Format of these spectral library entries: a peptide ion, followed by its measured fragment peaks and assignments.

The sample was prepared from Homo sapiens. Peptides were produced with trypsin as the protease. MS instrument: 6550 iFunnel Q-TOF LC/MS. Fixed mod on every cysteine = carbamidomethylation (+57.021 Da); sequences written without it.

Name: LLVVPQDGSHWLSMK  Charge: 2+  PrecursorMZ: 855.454
326.241	100.0 b3
227.173	75.0 b2
643.302	61.9 y11++
1285.592	60.3 y11
692.837	34.5 y12++
425.311	25.7 b4
397.314	23.4 a4
778.673	19.7
849.462	14.1
746.705	13.8
730.548	13.4
473.254	12.4
825.399	12.0
501.277	11.2
539.275	10.8
846.433	10.1
336.172	9.7
199.174	9.7
341.139	9.5
1211.638	9.2
688.318	8.9
742.868	8.9
1060.469	8.7 y9
634.295	8.7 y11-H2O++
518.243	8.3 WLSM internal
727.906	8.2
835.029	8.1
644.287	8.1
693.496	7.9
445.676	7.9
160.074	7.9
742.352	7.7
1188.549	7.5 y10
760.244	7.4
1251.582	7.3
1385.672	7.1
198.120	6.9
748.858	6.9
480.256	6.8
852.350	6.6
846.870	6.4
1042.978	6.3
902.444	6.2
731.277	5.9
530.732	5.9
478.260	5.5 y4
897.422	5.5
802.397	5.4
171.149	5.4
1046.552	5.4 b10
1287.225	5.1
677.307	5.0
423.288	5.0
664.351	4.9 y5
1123.451	4.7
544.343	4.5
808.320	4.4
1022.466	4.4
340.213	4.3
793.361	4.3
1155.499	4.1
911.922	3.9
710.754	3.9
947.258	3.8
705.359	3.6
216.127	3.5
887.406	3.5
1139.489	3.3
327.289	3.3
1483.726	3.3 y13
643.562	3.2
911.456	3.2
1033.510	3.1
1140.640	3.0
801.404	2.8 y6
860.766	2.8
326.648	2.7
200.516	2.6
846.369	2.6
999.462	2.5
962.462	2.5
570.152	2.4
1408.689	2.4
765.448	2.4 b7
780.340	2.3
643.695	2.3
312.223	2.2
929.508	2.2
172.353	2.2
857.616	2.2
750.361	2.2
1288.433	2.1
1135.659	2.1
1177.619	2.1
1172.216	2.1
1284.572	2.0
1415.200	2.0
644.797	2.0
818.745	2.0
1286.402	1.9
Match probability: 99%

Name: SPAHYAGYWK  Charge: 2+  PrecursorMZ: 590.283
734.293	100.0
101.070	67.8
462.719	53.8 y7++
129.100	43.1 y1-H2O
503.230	40.5
619.263	40.3
393.182	39.1 b4
805.329	38.5
546.760	35.1 y9++
582.396	35.0
159.090	33.6 imm(W)
624.302	31.4 y5
581.283	30.7 precursor-H2O++
569.224	27.9
298.159	27.5
579.259	26.3
625.317	25.8
413.131	23.9
473.215	23.8
174.056	22.4
370.204	21.8
493.253	21.2
918.417	21.1
452.288	20.9
1033.445	20.8 b9
481.216	19.9
463.229	19.6
238.142	19.4
659.300	18.9
651.793	18.8
475.724	18.6
355.735	17.6
469.313	17.4
765.373	17.0
634.325	16.9
365.190	16.6 a4
136.073	16.5 imm(Y)
572.315	14.7
584.952	14.2
848.369	14.1
1044.420	13.7
522.664	13.6
862.390	13.0
995.477	12.3 y8
482.268	12.3
787.380	12.3 y6
806.651	12.1
847.369	12.0 b8
130.085	11.9 y1-NH3
522.218	11.9
403.167	11.7
635.263	11.6
454.138	11.3
632.321	11.2
838.509	11.2
710.459	10.8
510.795	10.7
924.437	10.6 y7
342.219	10.6
350.150	10.6
921.507	10.4
770.364	10.1 y6-NH3
1339.547	9.8
679.287	9.7
411.249	9.4
654.407	9.3
147.075	9.2
598.280	9.0
507.212	8.1
486.378	7.7
420.262	7.6
787.331	7.5
926.604	7.2
591.972	7.1
586.759	6.8
185.407	6.6
402.230	6.5
572.745	6.4
986.432	6.3
369.135	6.1
593.351	6.1
544.198	6.0
585.238	6.0
549.768	5.9
587.238	5.8
365.364	5.8
750.323	5.8
690.395	5.7
570.658	5.7
933.809	5.5
351.132	5.4
262.118	5.2
537.748	5.2
951.425	5.2
240.093	5.1
583.365	5.0
580.628	4.9
185.090	4.9 b2
594.410	4.7
552.218	4.7
Match probability: 99%

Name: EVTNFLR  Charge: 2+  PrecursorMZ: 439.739
201.122	100.0 a2
435.270	90.6 y3
650.359	83.7 y5
288.203	66.1 y2
216.098	60.9 TN internal
549.310	57.4 y4
317.166	49.4 y5-NH3++
175.119	46.7 y1
325.686	46.4 y5++
388.714	43.1
183.113	39.2
532.284	38.4 y4-NH3
312.154	36.7 b3-H2O
430.737	31.5 precursor-H2O++
413.212	28.9
633.336	27.3 y5-NH3
422.226	25.1
573.263	24.9 b5-H2O
364.165	24.0
421.728	23.8
211.108	23.0 b2-H2O
102.054	21.9 a1
404.225	21.7
566.294	21.1
661.320	20.7
374.239	20.4
550.321	18.6
199.104	18.3
261.197	18.1
421.847	18.0
404.557	15.5
328.218	15.4
184.119	15.3
665.817	14.4
215.137	14.1
186.120	13.3
224.160	12.6
617.363	12.3
433.259	12.3
426.195	12.1 b4-H2O
383.613	12.0
422.718	11.9
485.183	11.8
398.196	11.4
551.775	11.4
340.690	11.3
335.216	11.0
592.788	11.0
198.084	10.9
223.154	10.9
792.245	10.8
749.423	10.5 y6
548.962	10.5
344.113	10.3
380.194	10.3
767.395	10.2
294.162	10.1
398.277	9.5
776.427	9.2
356.143	9.2
476.246	9.1
675.271	9.1
285.159	9.0
337.185	8.9
212.148	8.5
679.374	8.3
330.167	8.2 b3
175.628	8.2
244.166	7.8
280.567	7.5
556.241	7.3
631.028	6.8
875.476	6.7
535.260	6.5
326.630	6.5
568.294	6.5
287.711	6.4
230.123	6.4
225.122	6.2
127.786	6.0
341.143	6.0
172.070	5.9
228.098	5.8
370.112	5.7
229.120	5.6 b2
369.235	5.6
459.226	5.6
293.440	5.6
702.391	5.2
536.309	5.0
201.541	5.0
643.308	4.9
435.731	4.9
382.163	4.7
326.052	4.7
284.191	4.5
699.313	4.4
251.150	4.4
363.437	4.4
513.797	4.3
Match probability: 99%

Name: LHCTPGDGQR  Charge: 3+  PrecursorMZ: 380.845
512.226	100.0 b4
532.246	67.8 y5
547.284	49.7
291.146	42.8
216.097	40.6
475.226	31.6 y4
251.150	29.9 b2
180.600	29.3 y3++
360.201	28.3 y3
315.155	27.5 y6++
273.119	27.4
262.148	27.1
421.220	26.7
101.070	26.6 imm(Q)
453.501	24.1
333.656	23.8 b6++
344.507	23.5
319.661	23.2
422.582	23.1
629.292	22.4 y6
273.094	21.8
242.617	21.7
159.091	21.6
372.168	21.1
105.064	20.9
296.137	20.9 b5-H2O++
515.233	20.7
374.564	20.6
375.496	20.1
334.464	19.4
355.513	19.0
372.699	18.6
533.243	18.5
267.130	18.1
506.172	17.8
171.078	17.5
427.672	17.2
658.318	16.2
371.436	16.0
293.143	15.9
287.148	15.8
331.178	15.8
416.158	15.6 CTPG internal
357.591	15.3
199.070	15.3
374.837	15.1 precursor-H2O+++
336.118	14.9
392.169	14.5
227.061	14.2
350.603	14.1
339.174	13.8
306.141	13.7
716.394	13.7
577.246	13.3
523.219	13.1
373.177	13.0
459.599	12.2
234.123	11.9
343.171	11.9 y3-NH3
565.265	11.8
660.365	11.5
447.680	11.4
426.237	11.3
397.643	10.8
338.175	10.8
189.085	10.7
619.330	10.5
331.151	10.3
402.287	10.1
514.232	9.8 y9++
315.124	9.8
186.085	9.8
413.177	9.7
360.502	9.5
453.543	9.2
377.175	9.1
574.260	9.1
339.814	9.1
101.104	9.1
166.060	9.0
225.121	8.8
331.624	8.6
364.167	8.6
585.276	8.6
303.172	8.6 y2
129.100	8.4
578.236	8.4
155.079	8.4
403.286	8.3
350.096	8.1
399.203	8.1
376.197	8.0
467.203	8.0
300.102	7.8
136.074	7.5
371.142	7.4
368.126	7.3
288.967	7.3
275.587	7.2
280.097	7.2
Match probability: 99%